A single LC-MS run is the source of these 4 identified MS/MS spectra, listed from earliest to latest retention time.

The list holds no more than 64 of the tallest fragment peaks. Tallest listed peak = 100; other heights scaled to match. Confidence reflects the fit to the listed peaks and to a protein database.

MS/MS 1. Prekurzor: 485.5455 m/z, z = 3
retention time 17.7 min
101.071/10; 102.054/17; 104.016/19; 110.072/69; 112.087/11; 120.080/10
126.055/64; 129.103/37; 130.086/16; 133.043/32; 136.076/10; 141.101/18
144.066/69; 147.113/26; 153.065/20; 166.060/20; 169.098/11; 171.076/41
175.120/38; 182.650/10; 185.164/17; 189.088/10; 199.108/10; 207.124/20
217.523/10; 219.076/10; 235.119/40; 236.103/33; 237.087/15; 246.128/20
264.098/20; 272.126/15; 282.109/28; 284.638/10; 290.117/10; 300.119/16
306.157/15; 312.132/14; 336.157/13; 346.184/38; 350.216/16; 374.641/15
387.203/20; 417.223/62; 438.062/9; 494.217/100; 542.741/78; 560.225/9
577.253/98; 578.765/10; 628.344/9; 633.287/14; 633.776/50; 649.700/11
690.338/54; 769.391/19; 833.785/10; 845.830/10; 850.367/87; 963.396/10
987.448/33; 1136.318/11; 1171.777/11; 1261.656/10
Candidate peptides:
  (+42.01)-EQAPHC(+57.02)IC(+57.02)ANGR [firm, 99%]
PTMs: acetylation on the N-terminus, carbamidomethylation on C6 and carbamidomethylation on C8
Matched intensity: 60%
Precursor neutral mass: 1453.615 Da
Assigned peaks:
101.071/10 (imm Q); 102.054/17 (imm E); 104.016/19 (n/a); 110.072/69 (imm H); 112.087/11 (imm R-17); 120.080/10 (n/a)
126.055/64 (n/a); 129.103/37 (n/a); 130.086/16 (n/a); 133.043/32 (imm C(cam)); 136.076/10 (n/a); 141.101/18 (AP-28 internal)
144.066/69 (a1); 147.113/26 (n/a); 153.065/20 (n/a); 166.060/20 (n/a); 169.098/11 (AP internal); 171.076/41 (n/a)
175.120/38 (y1); 182.650/10 (n/a); 185.164/17 (n/a); 189.088/10 (n/a); 199.108/10 (n/a); 207.124/20 (PH-28 internal)
217.523/10 (n/a); 219.076/10 (n/a); 235.119/40 (PH internal); 236.103/33 (n/a); 237.087/15 (n/a); 246.128/20 (n/a)
264.098/20 (n/a); 272.126/15 (a2); 282.109/28 (b2-18); 284.638/10 (n/a); 290.117/10 (n/a); 300.119/16 (b2)
306.157/15 (APH internal); 312.132/14 (n/a); 336.157/13 (n/a); 346.184/38 (y3); 350.216/16 (n/a); 374.641/15 (b6-17^2)
387.203/20 (n/a); 417.223/62 (y4); 438.062/9 (n/a); 494.217/100 (y8^2); 542.741/78 (y9^2); 560.225/9 (y5-17)
577.253/98 (y5); 578.765/10 (n/a); 628.344/9 (n/a); 633.287/14 (n/a); 633.776/50 (y11-17^2); 649.700/11 (n/a)
690.338/54 (y6); 769.391/19 (n/a); 833.785/10 (n/a); 845.830/10 (n/a); 850.367/87 (y7); 963.396/10 (n/a)
987.448/33 (n/a); 1136.318/11 (n/a); 1171.777/11 (n/a); 1261.656/10 (n/a)

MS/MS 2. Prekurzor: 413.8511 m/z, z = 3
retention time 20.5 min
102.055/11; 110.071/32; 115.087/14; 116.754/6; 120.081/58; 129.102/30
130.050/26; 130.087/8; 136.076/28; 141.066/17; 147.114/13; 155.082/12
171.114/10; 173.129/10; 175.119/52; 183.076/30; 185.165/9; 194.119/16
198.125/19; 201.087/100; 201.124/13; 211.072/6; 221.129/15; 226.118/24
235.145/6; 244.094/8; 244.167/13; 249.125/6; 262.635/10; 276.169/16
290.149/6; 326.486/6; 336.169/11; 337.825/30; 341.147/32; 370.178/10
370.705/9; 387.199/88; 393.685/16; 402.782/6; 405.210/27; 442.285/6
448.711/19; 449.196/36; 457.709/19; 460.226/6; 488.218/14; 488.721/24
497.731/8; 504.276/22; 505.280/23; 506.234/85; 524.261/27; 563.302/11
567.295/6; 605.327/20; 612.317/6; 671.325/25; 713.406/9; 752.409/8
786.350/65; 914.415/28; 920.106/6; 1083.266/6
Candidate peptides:
  (+42.01)-DAPQDFHPDR [firm, 99%]
PTMs: acetylation on the N-terminus
Matched intensity: 64%
Precursor neutral mass: 1238.531 Da
Assigned peaks:
102.055/11 (n/a); 110.071/32 (imm H); 115.087/14 (n/a); 116.754/6 (n/a); 120.081/58 (imm F); 129.102/30 (n/a)
130.050/26 (a1); 130.087/8 (n/a); 136.076/28 (n/a); 141.066/17 (n/a); 147.114/13 (n/a); 155.082/12 (n/a)
171.114/10 (n/a); 173.129/10 (n/a); 175.119/52 (y1); 183.076/30 (n/a); 185.165/9 (n/a); 194.119/16 (n/a)
198.125/19 (PQ-28 internal); 201.087/100 (a2); 201.124/13 (n/a); 211.072/6 (b2-18); 221.129/15 (n/a); 226.118/24 (PQ internal)
235.145/6 (n/a); 244.094/8 (QD internal); 244.167/13 (n/a); 249.125/6 (n/a); 262.635/10 (y4^2); 276.169/16 (n/a)
290.149/6 (y2); 326.486/6 (n/a); 336.169/11 (y5^2); 337.825/30 (y8^3); 341.147/32 (PQD internal); 370.178/10 (y3-17)
370.705/9 (n/a); 387.199/88 (y3); 393.685/16 (y6^2); 402.782/6 (n/a); 405.210/27 (n/a); 442.285/6 (n/a)
448.711/19 (y7-18^2); 449.196/36 (y7-17^2); 457.709/19 (y7^2); 460.226/6 (n/a); 488.218/14 (PQDF internal); 488.721/24 (n/a)
497.731/8 (y8-17^2); 504.276/22 (n/a); 505.280/23 (n/a); 506.234/85 (y8^2); 524.261/27 (y4); 563.302/11 (n/a)
567.295/6 (n/a); 605.327/20 (n/a); 612.317/6 (n/a); 671.325/25 (y5); 713.406/9 (n/a); 752.409/8 (n/a)
786.350/65 (y6); 914.415/28 (y7); 920.106/6 (n/a); 1083.266/6 (n/a)

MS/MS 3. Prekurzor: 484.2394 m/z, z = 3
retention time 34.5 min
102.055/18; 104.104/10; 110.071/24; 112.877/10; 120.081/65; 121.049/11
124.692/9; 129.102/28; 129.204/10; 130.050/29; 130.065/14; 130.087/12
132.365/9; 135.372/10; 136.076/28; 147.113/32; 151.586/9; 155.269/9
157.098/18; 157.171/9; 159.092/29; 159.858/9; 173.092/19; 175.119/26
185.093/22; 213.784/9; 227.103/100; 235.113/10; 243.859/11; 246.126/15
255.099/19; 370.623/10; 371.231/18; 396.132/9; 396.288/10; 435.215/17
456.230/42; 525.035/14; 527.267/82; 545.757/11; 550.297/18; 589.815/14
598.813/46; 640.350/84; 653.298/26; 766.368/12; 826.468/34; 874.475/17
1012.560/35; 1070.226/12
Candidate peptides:
  (+42.01)-DPPSWSVLAGHSR [firm, 99%]
PTMs: acetylation on the N-terminus
Matched intensity: 53%
Precursor neutral mass: 1449.696 Da
Assigned peaks:
102.055/18 (n/a); 104.104/10 (n/a); 110.071/24 (imm H); 112.877/10 (n/a); 120.081/65 (n/a); 121.049/11 (n/a)
124.692/9 (n/a); 129.102/28 (n/a); 129.204/10 (n/a); 130.050/29 (a1); 130.065/14 (n/a); 130.087/12 (n/a)
132.365/9 (n/a); 135.372/10 (n/a); 136.076/28 (n/a); 147.113/32 (n/a); 151.586/9 (n/a); 155.269/9 (n/a)
157.098/18 (PS-28 internal); 157.171/9 (n/a); 159.092/29 (imm W); 159.858/9 (n/a); 173.092/19 (n/a); 175.119/26 (y1)
185.093/22 (PS internal); 213.784/9 (n/a); 227.103/100 (a2); 235.113/10 (n/a); 243.859/11 (n/a); 246.126/15 (n/a)
255.099/19 (b2); 370.623/10 (n/a); 371.231/18 (SVLA internal); 396.132/9 (n/a); 396.288/10 (n/a); 435.215/17 (n/a)
456.230/42 (y4); 525.035/14 (n/a); 527.267/82 (y5); 545.757/11 (n/a); 550.297/18 (y10^2); 589.815/14 (y11-18^2)
598.813/46 (y11^2); 640.350/84 (y6); 653.298/26 (n/a); 766.368/12 (n/a); 826.468/34 (y8); 874.475/17 (n/a)
1012.560/35 (n/a); 1070.226/12 (n/a)

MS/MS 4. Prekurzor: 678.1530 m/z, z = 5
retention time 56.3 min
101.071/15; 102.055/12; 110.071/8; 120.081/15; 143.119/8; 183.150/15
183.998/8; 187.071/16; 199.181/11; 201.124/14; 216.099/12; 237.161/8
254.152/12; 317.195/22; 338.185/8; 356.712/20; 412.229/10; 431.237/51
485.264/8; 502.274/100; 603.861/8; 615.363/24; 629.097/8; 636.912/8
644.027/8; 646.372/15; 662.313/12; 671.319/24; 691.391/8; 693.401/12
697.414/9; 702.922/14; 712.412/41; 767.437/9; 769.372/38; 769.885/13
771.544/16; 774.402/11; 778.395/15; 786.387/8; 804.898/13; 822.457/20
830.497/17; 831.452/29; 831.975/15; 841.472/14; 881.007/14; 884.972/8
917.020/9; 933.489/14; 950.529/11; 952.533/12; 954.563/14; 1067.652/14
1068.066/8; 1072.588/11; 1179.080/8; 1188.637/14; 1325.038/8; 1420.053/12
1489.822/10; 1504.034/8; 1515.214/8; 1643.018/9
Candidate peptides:
  EGISQEALHTQM(+15.99)LTAVQEISHLIEPLANAAR [good, 90%]
PTMs: oxidation on M12
Matched intensity: 52%
Precursor neutral mass: 3385.729 Da
Assigned peaks:
101.071/15 (imm Q); 102.055/12 (a1); 110.071/8 (imm H); 120.081/15 (n/a); 143.119/8 (n/a); 183.150/15 (n/a)
183.998/8 (n/a); 187.071/16 (b2); 199.181/11 (n/a); 201.124/14 (IS internal); 216.099/12 (SQ internal); 237.161/8 (n/a)
254.152/12 (n/a); 317.195/22 (y3); 338.185/8 (ISH internal); 356.712/20 (y7^2); 412.229/10 (y8-18^2); 431.237/51 (y4)
485.264/8 (n/a); 502.274/100 (y5); 603.861/8 (n/a); 615.363/24 (y6); 629.097/8 (n/a); 636.912/8 (n/a)
644.027/8 (n/a); 646.372/15 (n/a); 662.313/12 (b12-18^2); 671.319/24 (b12^2); 691.391/8 (n/a); 693.401/12 (n/a)
697.414/9 (n/a); 702.922/14 (n/a); 712.412/41 (y7); 767.437/9 (y14^2); 769.372/38 (b14-18^2); 769.885/13 (n/a)
771.544/16 (n/a); 774.402/11 (y21^3); 778.395/15 (n/a); 786.387/8 (n/a); 804.898/13 (b15-18^2); 822.457/20 (y15-18^2)
830.497/17 (n/a); 831.452/29 (y15^2); 831.975/15 (n/a); 841.472/14 (n/a); 881.007/14 (n/a); 884.972/8 (n/a)
917.020/9 (n/a); 933.489/14 (n/a); 950.529/11 (n/a); 952.533/12 (n/a); 954.563/14 (n/a); 1067.652/14 (n/a)
1068.066/8 (n/a); 1072.588/11 (n/a); 1179.080/8 (n/a); 1188.637/14 (n/a); 1325.038/8 (n/a); 1420.053/12 (n/a)
1489.822/10 (n/a); 1504.034/8 (n/a); 1515.214/8 (n/a); 1643.018/9 (n/a)

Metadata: Species: Homo sapiens. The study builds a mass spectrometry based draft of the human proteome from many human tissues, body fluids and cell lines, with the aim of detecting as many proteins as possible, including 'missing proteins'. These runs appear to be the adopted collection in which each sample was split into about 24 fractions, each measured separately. Protein cleavage by trypsin. Note that fragmentation was by HCD.